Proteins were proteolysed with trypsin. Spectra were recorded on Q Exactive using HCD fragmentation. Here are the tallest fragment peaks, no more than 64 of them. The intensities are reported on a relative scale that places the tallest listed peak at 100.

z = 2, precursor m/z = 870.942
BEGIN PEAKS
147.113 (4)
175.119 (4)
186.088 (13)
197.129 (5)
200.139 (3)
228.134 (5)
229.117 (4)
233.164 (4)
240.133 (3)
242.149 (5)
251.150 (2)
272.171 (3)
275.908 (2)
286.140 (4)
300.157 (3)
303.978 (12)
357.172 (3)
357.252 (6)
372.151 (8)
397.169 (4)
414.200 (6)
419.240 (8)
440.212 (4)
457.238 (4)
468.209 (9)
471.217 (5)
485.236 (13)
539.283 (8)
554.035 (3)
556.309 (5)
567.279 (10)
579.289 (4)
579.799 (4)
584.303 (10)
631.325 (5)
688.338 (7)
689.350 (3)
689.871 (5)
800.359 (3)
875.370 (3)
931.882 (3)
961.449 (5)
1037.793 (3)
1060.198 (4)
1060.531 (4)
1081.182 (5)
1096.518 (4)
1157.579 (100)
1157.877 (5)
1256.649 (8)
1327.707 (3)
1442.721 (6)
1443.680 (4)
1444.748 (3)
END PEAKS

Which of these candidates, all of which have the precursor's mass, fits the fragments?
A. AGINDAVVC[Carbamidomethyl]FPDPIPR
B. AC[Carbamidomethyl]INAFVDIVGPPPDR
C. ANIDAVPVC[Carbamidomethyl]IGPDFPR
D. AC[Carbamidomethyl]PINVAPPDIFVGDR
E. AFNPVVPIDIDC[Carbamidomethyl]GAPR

Choose C, ANIDAVPVC[Carbamidomethyl]IGPDFPR. b and y ions with a match: 4 for A, 1 for B, 16 for C, 1 for D and 2 for E.

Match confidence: very high
What each peak is: 175.119 = y1 | 186.088 = b2 | 197.129 = int. VP | 200.139 = int. NI-CO | 228.134 = int. NI | 229.117 = int. ID | 272.171 = y2 | 286.140 = int. DAV | 300.157 = int. IDA | 397.169 = b4-NH3 | 414.200 = b4 | 419.240 = y3 | 457.238 = a5 | 468.209 = b5-NH3 | 485.236 = b5 | 556.309 = a6 | 567.279 = b6-NH3 | 579.289 = y10(2+) | 584.303 = b6 | 631.325 = y5 | 688.338 = y6 | 961.449 = y8 | 1060.531 = y9 | 1157.579 = y10 | 1256.649 = y11 | 1327.707 = y12 | 1442.721 = y13